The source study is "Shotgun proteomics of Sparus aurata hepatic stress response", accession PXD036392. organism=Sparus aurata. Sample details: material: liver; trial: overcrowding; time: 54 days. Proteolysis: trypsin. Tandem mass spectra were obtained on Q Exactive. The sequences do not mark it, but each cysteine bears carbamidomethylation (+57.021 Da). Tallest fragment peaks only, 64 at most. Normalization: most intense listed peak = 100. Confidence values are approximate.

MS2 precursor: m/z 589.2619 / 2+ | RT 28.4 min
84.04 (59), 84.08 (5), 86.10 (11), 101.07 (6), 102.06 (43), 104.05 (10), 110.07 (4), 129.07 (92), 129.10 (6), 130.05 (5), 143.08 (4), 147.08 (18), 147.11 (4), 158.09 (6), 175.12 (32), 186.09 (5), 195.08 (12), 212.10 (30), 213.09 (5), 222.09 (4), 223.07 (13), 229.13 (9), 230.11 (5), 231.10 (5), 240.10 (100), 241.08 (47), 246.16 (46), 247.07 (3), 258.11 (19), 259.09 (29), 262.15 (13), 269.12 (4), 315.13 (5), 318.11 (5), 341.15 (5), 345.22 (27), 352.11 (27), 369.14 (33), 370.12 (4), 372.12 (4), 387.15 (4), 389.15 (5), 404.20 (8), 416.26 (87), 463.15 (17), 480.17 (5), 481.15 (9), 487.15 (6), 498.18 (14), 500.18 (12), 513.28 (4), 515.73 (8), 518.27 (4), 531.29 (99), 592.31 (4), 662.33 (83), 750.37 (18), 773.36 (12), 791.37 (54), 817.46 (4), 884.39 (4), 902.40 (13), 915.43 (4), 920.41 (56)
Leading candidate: EQEEMDAVAR
Confidence: 99%
Error: +1.0 ppm; Matched intensity: 71%; Bond coverage: 8 of 9; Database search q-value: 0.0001; Taxon: Sparus aurata; Precursor neutral mass: 1176.509 Da
Fragment assignments: 84.04 is immonium E-H2O | 101.07 is immonium Q | 102.06 is a1 | 104.05 is immonium M | 158.09 is y1-NH3 | 175.12 is y1 | 229.13 is y2-NH3 | 230.11 is a2 | 231.10 is internal EE-CO | 240.10 is b2-H2O | 241.08 is b2-NH3 | 246.16 is y2 | 247.07 is internal MD | 258.11 is b2 | 259.09 is internal EE | 318.11 is internal MDA | 345.22 is y3 | 369.14 is b3-H2O | 370.12 is b3-NH3 | 387.15 is b3 | 416.26 is y4 | 498.18 is b4-H2O | 513.28 is y5-H2O | 515.73 is y9-H2O^2 | 531.29 is y5 | 662.33 is y6 | 773.36 is y7-H2O | 791.37 is y7 | 902.40 is y8-H2O | 920.41 is y8